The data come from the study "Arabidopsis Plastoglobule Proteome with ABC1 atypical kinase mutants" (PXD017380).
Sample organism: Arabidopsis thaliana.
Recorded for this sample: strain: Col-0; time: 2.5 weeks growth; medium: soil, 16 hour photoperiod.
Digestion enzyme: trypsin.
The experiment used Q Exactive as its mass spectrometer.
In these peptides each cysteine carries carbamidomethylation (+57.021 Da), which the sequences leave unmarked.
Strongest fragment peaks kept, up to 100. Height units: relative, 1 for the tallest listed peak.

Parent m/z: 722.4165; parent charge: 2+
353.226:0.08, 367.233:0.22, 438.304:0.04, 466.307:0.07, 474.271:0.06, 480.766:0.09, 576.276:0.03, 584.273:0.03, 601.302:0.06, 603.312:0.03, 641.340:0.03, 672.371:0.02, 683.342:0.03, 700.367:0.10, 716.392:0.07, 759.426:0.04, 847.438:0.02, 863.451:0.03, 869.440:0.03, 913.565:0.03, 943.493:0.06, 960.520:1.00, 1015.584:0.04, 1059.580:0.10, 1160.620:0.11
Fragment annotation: 474.271: y(4)+, 603.312: y(5)+, 716.392: y(6)+, 863.451: y(7)+, 960.520: y(8)+, 480.766: y(8)++, 1059.580: y(9)+, 1160.620: y(10)+, 943.493: y(8)-NH3+, 367.233: b(4)-H2O+, 466.307: b(5)-H2O+, 601.302: internal PFLEN, 700.367: internal PFLENV
Best hit: GLLTVPFLENVNK (0.99)
Elemental formula: C67H110N16O19 | Intensity explained: 83% | Bond coverage: 7 of 12 | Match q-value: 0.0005 | Termini: one end was not made by the enzyme | Stretches of unproven order: G1-L3, N10-K13